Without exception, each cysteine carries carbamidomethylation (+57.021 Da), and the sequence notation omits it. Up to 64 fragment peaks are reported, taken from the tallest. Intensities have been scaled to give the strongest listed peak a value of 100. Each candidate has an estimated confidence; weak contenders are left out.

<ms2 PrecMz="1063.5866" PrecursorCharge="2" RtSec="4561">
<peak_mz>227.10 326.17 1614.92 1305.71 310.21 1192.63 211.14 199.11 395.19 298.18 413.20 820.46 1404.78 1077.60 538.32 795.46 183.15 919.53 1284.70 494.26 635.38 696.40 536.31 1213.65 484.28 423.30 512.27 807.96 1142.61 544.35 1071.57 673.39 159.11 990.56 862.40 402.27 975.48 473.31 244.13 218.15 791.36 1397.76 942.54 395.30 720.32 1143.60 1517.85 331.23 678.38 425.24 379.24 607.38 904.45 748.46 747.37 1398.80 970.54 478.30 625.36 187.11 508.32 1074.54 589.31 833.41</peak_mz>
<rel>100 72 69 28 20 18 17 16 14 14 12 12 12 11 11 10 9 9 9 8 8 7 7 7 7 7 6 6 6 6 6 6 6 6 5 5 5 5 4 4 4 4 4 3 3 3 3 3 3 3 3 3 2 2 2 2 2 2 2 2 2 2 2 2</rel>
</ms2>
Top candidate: SVPEVPLVIDSAVFEAAAIAK
ID confidence: near certain, 99%
Modifications: none; Formula: C98H160N22O30; Monoisotopic mass: 2125.1671 Da; Bonds covered: 17 of 20; Precursor neutral mass: 2125.159 Da; Stretches of unproven order: S1-V2, P3-E4, A20-K21
What each peak is: 218.15 is y2 +AK | 331.23 is y3 +I | 402.27 is y4 +A | 473.31 is y5 +A | 544.35 is y6 +A | 673.39 is y7 +E | 820.46 is y8 +F | 919.53 is y9 +V | 990.56 is y10 +A | 1077.60 is y11 +S | 1192.63 is y12 +D | 1305.71 is y13 +I | 1404.78 is y14 +V | 1517.85 is y15 +L | 1614.92 is y16 +P | 807.96 is y16 2+ | 970.54 is y19 2+ +PEV | 187.11 is b2 +SV | 413.20 is b4 +PE | 512.27 is b5 +V | 395.19 is b4-H2O | 494.26 is b5-H2O | 159.11 is a2 | 484.28 is a5 | 310.21 is internal-VPL | 326.17 is internal-VPE | 423.30 is internal-PLVI | 425.24 is internal-VPEV | 536.31 is internal-PEVPL | 538.32 is internal-PLVID | 625.36 is internal-PLVIDS | 635.38 is internal-PEVPLV

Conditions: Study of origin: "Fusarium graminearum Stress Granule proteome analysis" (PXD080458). The sample analysed here came from Fusarium graminearum. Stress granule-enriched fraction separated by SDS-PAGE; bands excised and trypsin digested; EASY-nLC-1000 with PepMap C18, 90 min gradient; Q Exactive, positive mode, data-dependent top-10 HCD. The proteins had been digested by trypsin. The instrument in this experiment was Q Exactive.